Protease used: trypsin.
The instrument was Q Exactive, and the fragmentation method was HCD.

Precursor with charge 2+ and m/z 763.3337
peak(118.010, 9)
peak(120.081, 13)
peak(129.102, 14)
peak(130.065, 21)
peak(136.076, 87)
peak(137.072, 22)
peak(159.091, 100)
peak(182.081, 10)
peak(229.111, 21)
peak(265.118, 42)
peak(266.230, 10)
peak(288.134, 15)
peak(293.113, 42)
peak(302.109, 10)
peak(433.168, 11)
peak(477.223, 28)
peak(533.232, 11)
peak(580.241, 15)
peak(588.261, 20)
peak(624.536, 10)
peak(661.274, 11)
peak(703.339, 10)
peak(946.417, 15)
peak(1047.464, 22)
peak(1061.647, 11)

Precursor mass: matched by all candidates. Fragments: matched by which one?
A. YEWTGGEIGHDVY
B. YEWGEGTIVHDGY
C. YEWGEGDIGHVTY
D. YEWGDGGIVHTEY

A - YEWTGGEIGHDVY.

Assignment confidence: secure
Annotation: 159.091 W immonium | 136.076 Y immonium | 293.113 b2+ | 265.118 a2+ | 1047.464 y10+ | 288.134 internal WT | 580.241 b4+ | 946.417 y9+ | 533.232 y4+ | 703.339 y6+ | 182.081 y1+